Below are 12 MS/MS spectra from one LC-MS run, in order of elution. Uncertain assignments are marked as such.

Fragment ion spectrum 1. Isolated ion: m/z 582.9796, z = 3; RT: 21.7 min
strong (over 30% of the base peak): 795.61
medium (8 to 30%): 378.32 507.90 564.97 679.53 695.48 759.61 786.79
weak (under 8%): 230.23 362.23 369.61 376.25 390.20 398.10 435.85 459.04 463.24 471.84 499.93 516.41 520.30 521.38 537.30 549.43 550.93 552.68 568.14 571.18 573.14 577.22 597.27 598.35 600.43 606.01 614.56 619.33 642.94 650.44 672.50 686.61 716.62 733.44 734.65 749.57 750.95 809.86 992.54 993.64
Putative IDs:
  (+229.16)-C(+57.02)FIVGADNVGSK(+229.16) and a sodium ion in place of a proton (+21.982 Da), position not fixed by the fragments [0.90]
Peaks accounted for: 376.25 y1 | 520.30 y3 | 619.33 y4 | 733.44 y5 | 499.93 y8^2+ | 549.43 y9^2+ | 606.01 y10^2+ | 679.53 y11^2+ | 390.20 b1 | 537.30 b2 | 650.44 b3 | 749.57 b4 | 507.90 b7^2+ | 564.97 b8^2+ | 642.94 b10^2+ | 686.61 b11^2+ | 577.22 precursor-18^3+ | 521.38 y3 isotope

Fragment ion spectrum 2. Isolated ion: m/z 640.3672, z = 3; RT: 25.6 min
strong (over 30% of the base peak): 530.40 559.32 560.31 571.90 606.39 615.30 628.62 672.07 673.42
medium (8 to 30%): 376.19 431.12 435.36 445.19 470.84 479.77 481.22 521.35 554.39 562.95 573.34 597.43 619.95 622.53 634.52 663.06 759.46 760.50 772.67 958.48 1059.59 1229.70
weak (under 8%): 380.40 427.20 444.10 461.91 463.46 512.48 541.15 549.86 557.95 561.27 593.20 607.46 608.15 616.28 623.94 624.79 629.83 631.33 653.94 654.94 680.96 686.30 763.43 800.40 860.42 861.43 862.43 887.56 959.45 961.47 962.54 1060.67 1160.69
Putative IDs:
  (+229.16)-ETLLNSATTSLNS(-18.01)K(+229.16) [0.90]
Modifications: a TMT 6/10/11-plex tag on the N-terminus, dehydration on S13 and a TMT 6/10/11-plex tag on K14; Backbone bonds with an ion: 10 of 13; From protein: T-complex protein 1 subunit delta (CCT4, P50991); Organism: Homo sapiens
Peaks accounted for: 376.19 y1 | 445.19 y2 | 559.32 y3 | 759.46 y5 | 860.42 y6 | 961.47 y7 | 481.22 y7^2+ | 573.34 b3 | 686.30 b4 | 800.40 b5 | 887.56 b6 | 958.48 b7 | 479.77 b7^2+ | 1059.59 b8 | 530.40 b8^2+ | 1160.69 b9 | 680.96 b11^2+ | 427.20 y2-18 | 470.84 b7-18^2+ | 521.35 b8-18^2+ | 571.90 b9-18^2+ | 615.30 b10-18^2+ | 672.07 b11-18^2+ | 763.43 b13-18^2+ | 772.67 b13^2+ or y13-17^2+ | 634.52 precursor-18^3+ | 959.45 b7 isotope | 1060.67 b8 isotope

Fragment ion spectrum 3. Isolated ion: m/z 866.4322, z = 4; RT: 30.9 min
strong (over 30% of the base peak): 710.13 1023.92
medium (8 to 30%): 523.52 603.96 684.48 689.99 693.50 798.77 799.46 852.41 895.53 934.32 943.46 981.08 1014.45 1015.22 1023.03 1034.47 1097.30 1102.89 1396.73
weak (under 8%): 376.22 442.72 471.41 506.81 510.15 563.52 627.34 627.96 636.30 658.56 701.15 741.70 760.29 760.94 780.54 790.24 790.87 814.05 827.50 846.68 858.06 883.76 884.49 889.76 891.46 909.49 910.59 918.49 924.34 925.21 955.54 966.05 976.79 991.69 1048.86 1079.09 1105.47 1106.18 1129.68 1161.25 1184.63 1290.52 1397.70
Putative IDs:
  (+229.16)-AK(+229.16)PEGALQNNDGLYDPDC(+57.02)DESGLFK(+229.16), carrying a sodium ion in place of a proton (+21.982 Da) at an undetermined site [0.90]
From protein: Epithelial cell adhesion molecule (EPCAM, P16422); Organism: Homo sapiens
Peaks accounted for: 376.22 y1 | 523.52 y2 | 693.50 y4 | 780.54 y5 | 909.49 y6 | 1184.63 y8 | 710.13 y10^2+ | 934.32 y14^2+ | 991.69 y15^2+ | 1105.47 y17^2+ | 658.56 b2 | 471.41 b5^2+ | 563.52 b7^2+ | 684.48 b9^2+ | 827.50 b12^2+ | 1023.03 b15^2+ | 891.46 y6-18 | 1014.45 b15-18^2+ or b15-17^2+ | 910.59 y6 isotope

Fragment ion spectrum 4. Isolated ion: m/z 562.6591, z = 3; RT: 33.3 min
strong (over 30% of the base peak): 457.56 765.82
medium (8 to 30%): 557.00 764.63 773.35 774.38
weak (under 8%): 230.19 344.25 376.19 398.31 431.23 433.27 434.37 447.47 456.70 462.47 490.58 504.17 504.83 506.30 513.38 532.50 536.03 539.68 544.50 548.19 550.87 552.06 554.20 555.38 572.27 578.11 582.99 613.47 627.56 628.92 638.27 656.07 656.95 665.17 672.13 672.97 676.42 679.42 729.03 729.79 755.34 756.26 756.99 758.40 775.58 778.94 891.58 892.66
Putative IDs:
  (+229.16)-NSLGGDVLFVGK(+229.16) and a sodium ion in place of a proton (+21.982 Da), position not fixed by the fragments [0.40]
Peaks accounted for: 376.19 y1 | 433.27 y2 | 532.50 y3 | 672.13 y11^2+ | 398.31 b6^2+ | 504.17 b8^2+ | 627.56 b10^2+ | 656.07 b11^2+ | 557.00 precursor-18^3+ | 434.37 y2 isotope

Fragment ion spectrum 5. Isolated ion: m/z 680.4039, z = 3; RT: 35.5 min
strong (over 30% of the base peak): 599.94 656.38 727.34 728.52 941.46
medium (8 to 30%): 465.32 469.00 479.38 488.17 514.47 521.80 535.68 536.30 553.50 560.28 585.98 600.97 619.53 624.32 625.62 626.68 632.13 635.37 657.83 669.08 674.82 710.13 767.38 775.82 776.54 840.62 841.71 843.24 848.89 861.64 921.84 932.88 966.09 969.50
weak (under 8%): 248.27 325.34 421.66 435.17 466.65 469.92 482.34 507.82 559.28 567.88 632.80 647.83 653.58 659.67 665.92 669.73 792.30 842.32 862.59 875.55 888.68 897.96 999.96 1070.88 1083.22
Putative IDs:
  (+229.16)-RSLEQNIQLPAALLSR isolated at M+1 [0.99]
Modifications: a TMT 6/10/11-plex tag on the N-terminus; Backbone bonds with an ion: 8 of 15; From protein: DNA replication licensing factor MCM7 (MCM7, P33993); Organism: Homo sapiens
Peaks accounted for: 488.17 y4 | 559.28 y5 | 727.34 y7 | 843.24 b5 | 479.38 b6^2+ | 535.68 b7^2+ | 599.94 b8^2+ | 656.38 b9^2+ | 775.82 b12^2+ | 932.88 b15^2+

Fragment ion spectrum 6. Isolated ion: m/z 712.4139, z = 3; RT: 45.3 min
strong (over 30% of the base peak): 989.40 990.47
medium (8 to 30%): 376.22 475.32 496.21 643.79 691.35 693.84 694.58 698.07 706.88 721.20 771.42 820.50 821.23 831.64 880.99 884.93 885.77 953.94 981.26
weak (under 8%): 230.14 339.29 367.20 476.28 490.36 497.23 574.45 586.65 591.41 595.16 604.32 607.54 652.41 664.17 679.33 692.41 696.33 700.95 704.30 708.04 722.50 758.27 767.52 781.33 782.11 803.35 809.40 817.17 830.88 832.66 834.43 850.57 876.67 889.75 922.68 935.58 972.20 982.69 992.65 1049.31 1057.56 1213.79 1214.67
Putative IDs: no confident match

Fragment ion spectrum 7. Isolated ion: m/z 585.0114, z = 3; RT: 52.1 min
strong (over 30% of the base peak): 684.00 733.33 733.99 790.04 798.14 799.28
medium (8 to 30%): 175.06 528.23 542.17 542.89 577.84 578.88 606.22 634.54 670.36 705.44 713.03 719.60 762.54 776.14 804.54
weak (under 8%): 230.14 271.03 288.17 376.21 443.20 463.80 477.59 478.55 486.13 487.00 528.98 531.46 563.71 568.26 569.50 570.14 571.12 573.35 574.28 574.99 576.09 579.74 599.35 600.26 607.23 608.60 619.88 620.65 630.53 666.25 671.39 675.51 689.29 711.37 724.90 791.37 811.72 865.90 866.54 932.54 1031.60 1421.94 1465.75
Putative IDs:
  (+229.16)-VNYVVQEAIVVIR plus a sodium ion in place of a proton (+21.982 Da), site not determined [0.40]
Peaks accounted for: 175.06 y1 | 288.17 y2 | 486.13 y4 | 599.35 y5 | 670.36 y6 | 713.03 y12^2+ | 443.20 b2 | 606.22 b3 | 705.44 b4 | 804.54 b5 | 932.54 b6 | 542.17 b7^2+ | 577.84 b8^2+ | 634.54 b9^2+ | 684.00 b10^2+ | 1465.75 b11 | 733.33 b11^2+ | 790.04 b12^2+ | 271.03 y2-17 | 578.88 precursor-18^3+ | 607.23 b3 isotope | 671.39 y6 isotope

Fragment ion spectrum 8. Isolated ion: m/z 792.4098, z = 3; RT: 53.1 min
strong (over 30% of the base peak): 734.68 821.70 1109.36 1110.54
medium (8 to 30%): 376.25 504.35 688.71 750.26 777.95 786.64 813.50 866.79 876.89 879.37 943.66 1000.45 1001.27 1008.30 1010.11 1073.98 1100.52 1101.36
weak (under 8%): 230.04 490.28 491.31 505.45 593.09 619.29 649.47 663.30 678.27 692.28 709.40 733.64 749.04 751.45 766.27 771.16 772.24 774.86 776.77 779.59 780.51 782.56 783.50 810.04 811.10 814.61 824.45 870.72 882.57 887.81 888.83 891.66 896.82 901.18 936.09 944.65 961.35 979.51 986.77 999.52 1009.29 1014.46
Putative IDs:
  (+229.16)-MEEDGSTVLGLLESSAEK(+229.16) with a sodium ion in place of a proton (+21.982 Da); the site is not settled [0.90]
From protein: Transforming acidic coiled-coil-containing protein 1 (TACC1, O75410); Organism: Homo sapiens
Peaks accounted for: 376.25 y1 | 663.30 y4 | 750.26 y5 | 1014.46 y7 | 593.09 y9^2+ | 649.47 y10^2+ | 821.70 y14^2+ | 879.37 y15^2+ | 943.66 y16^2+ | 1008.30 y17^2+ | 490.28 b2 | 619.29 b3 | 979.51 b7 | 813.50 b13^2+ | 936.09 b16^2+ | 1000.45 b17^2+ | 1110.54 y8-17 | 961.35 b7-18 | 786.64 precursor-18^3+ | 751.45 y5 isotope

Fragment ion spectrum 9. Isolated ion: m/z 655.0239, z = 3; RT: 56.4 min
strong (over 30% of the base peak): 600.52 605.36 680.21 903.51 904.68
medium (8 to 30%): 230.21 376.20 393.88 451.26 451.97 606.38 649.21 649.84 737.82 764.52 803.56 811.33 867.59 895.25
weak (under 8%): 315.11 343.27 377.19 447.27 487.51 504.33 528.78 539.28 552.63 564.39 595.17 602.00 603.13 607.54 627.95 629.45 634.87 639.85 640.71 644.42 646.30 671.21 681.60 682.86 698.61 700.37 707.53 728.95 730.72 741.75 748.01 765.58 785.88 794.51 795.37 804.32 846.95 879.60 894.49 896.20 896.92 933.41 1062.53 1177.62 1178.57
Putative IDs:
  (+229.16)-LFDTLNEDLFQK(+229.16), carrying a sodium ion in place of a proton (+21.982 Da) at an undetermined site [0.90]
From protein: Heat shock 70 kDa protein 13 (HSPA13, P48723); Organism: Homo sapiens
Peaks accounted for: 376.20 y1 | 504.33 y2 | 764.52 y4 | 451.26 y5^2+ | 629.45 y8^2+ | 680.21 y9^2+ | 737.82 y10^2+ | 811.33 y11^2+ | 343.27 b1 | 605.36 b3 | 933.41 b6 | 1062.53 b7 | 600.52 b8^2+ | 794.51 b11^2+ | 649.21 precursor-18^3+ | 377.19 y1 isotope | 606.38 b3 isotope | 765.58 y4 isotope

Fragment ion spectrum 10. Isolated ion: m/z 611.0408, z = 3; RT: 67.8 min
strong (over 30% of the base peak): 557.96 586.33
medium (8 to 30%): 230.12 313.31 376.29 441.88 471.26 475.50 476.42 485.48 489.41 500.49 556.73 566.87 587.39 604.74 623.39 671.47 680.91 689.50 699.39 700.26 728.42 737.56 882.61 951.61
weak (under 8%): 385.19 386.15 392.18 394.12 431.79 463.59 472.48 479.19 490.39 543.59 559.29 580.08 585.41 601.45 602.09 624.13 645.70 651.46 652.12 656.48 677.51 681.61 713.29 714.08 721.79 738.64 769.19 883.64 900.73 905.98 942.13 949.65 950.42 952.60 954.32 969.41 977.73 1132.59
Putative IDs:
  (+229.16)-LAQNILSYLD(-18.01)LK(+229.16) [0.80]
Peaks accounted for: 376.29 y1 | 489.41 y2 | 586.33 y3 | 699.39 y4 | 431.79 y5^2+ | 949.65 y6 | 475.50 y6^2+ | 656.48 b4 | 882.61 b6 | 441.88 b6^2+ | 485.48 b7^2+ | 1132.59 b8 | 566.87 b8^2+ | 623.39 b9^2+ | 728.42 b11^2+ | 951.61 b7-18 | 476.42 b7-18^2+ | 557.96 b8-18^2+ | 490.39 y2 isotope | 587.39 y3 isotope | 700.26 y4 isotope | 883.64 b6 isotope

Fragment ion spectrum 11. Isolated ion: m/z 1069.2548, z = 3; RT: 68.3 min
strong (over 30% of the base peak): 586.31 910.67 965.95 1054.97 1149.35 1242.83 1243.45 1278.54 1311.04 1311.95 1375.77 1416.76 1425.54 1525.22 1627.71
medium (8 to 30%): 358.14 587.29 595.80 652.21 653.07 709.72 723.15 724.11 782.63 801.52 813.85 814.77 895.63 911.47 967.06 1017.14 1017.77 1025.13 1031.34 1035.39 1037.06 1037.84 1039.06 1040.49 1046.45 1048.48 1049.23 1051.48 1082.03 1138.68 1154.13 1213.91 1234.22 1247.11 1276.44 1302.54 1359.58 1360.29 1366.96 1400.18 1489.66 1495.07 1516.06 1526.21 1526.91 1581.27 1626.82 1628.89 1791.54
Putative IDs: not identified

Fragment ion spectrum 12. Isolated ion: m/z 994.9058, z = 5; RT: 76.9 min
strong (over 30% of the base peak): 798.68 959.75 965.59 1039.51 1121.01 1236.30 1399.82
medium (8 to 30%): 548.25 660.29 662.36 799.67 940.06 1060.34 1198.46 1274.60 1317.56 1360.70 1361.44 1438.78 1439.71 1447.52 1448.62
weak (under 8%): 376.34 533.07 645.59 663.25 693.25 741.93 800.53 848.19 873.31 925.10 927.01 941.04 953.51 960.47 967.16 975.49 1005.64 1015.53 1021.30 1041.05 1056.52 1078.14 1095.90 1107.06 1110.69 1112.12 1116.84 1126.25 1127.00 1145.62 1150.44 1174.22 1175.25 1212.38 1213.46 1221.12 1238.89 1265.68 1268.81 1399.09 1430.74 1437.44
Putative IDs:
  (+229.16)-DNDGRLDPQELLPWVVPNN(+0.98)QGIAQEEALHLIDEMDLNGDK(+229.16) [0.20]
  (+229.16)-DNDGRLDPQELLPWVVPN(+0.98)NQGIAQEEALHLIDEMDLNGDK(+229.16) [0.20]
  (+229.16)-DNDGRLDPQELLPWVVPNNQGIAQEEALHLIDEMDLNGDK(+229.16) isolated at M+1 [0.15]
  (+229.16)-DNDGRLDPQELLPWVVPNNQGIAQ(+0.98)EEALHLIDEMDLNGDK(+229.16) [0.10]
Peaks accounted for (top candidate): 376.34 y1 | 548.25 y3 | 662.36 y4 | 1150.44 y8 | 1265.68 y9 | 1399.09 y23^2+ | 965.59 y24^3+ | 1015.53 b7 | 741.93 b11^2+ | 798.68 b12^2+ | 940.06 b14^2+ | 1039.51 b16^2+ | 1198.46 b30^3+ | 1236.30 b31^3+ | 1274.60 b32^3+ | 1317.56 b33^3+ | 1360.70 y10-18 | 1438.78 y24-18^2+ | 1361.44 b34^3+ or y10-17 | 1447.52 y36^3+ or y24^2+ | 663.25 y4 isotope

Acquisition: The sample was sourced from Homo sapiens. The study evaluates how the choice of heating temperatures affects the sensitivity of the proteome integral solubility alteration (PISA) thermal shift assay. Human cell line lysate was treated with a ligand (here 10 mM NAD) or control, heated at selected temperatures (52 and 54 °C), and the soluble fractions were compared by TMT-based quantitative proteomics. The sample: material: cell line lysate. The peptides come from proteins digested with trypsin. Run on Orbitrap Fusion, fragmented with CID. Fragment tolerance: 0.5 m/z.